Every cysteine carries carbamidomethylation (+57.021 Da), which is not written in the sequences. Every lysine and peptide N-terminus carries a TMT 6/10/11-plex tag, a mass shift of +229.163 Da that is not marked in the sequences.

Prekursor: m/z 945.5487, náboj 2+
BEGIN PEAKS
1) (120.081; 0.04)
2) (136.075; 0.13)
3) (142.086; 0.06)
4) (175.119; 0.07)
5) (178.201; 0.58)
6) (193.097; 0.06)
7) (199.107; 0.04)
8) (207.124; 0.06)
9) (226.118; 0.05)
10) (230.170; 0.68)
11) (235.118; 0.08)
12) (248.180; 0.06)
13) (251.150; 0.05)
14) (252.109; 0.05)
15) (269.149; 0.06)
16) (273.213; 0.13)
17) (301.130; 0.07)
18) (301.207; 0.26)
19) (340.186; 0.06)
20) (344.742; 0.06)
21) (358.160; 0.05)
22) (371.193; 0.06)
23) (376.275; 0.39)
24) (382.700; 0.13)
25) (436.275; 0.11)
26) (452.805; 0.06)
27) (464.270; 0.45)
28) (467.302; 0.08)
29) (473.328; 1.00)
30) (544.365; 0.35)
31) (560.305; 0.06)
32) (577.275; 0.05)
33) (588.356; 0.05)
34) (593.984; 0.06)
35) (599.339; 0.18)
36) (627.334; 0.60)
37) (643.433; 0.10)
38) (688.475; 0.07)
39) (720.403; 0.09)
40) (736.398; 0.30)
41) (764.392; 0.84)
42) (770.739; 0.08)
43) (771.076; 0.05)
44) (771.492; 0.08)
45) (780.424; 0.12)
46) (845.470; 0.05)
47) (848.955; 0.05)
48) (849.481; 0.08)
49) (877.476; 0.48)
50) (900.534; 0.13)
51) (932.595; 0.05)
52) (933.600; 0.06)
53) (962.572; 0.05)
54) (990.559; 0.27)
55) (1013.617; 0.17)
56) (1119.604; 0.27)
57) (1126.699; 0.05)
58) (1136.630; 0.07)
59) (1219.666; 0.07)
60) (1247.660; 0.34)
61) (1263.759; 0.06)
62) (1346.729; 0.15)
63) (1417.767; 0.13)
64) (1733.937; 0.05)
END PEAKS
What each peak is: y1 +K 376.275, y2 +P 473.328, y3 +A 544.365, y4 +V 643.433, y5 +Q 771.492, y6 +E 900.534, y7 +L 1013.617, y8 +L 1126.699, y9 +H 1263.759, b1 +A 301.207, b2 +Y 464.270, b3 +Y 627.334, b4 +H 764.392, b5 +L 877.476, b6 +L 990.559, b7 +E 1119.604, b7 2+ 560.305, b8 +Q 1247.660, b9 +V 1346.729, b10 +A 1417.767, a1 273.213, a2 436.275, a3 599.339, a4 736.398, a5 849.481, a8 1219.666, int(HL) 251.150, int(YH) 301.130, int(LEQ) 371.193, int(YYHL) 577.275, imm. Y 136.075, tag ion 230.170
Putative peptide: AYYHLLEQVAPK
ID confidence: 99%
Calculated mass: 1889.0817 Da
Explained intensity: 76%
Bonds covered: 11 of 11
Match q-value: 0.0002
Source protein: Plastin-2 (Lcp1, Q61233)
Position in protein: 298-309
Species: Mus musculus
Observed mass: 1889.083 Da

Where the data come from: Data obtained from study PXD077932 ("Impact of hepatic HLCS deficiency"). Source species: Mus musculus. Recorded for this sample: run type: fraction series; material: liver; genotype: Hlcs floxed; time: 24 h fasted; tmt mix: eGFP-injected control and iCre-injected Hlcs liver knockout; fraction: 11. Digestion protease: trypsin. MS instrument: Orbitrap Fusion Lumos | fragmentation: HCD.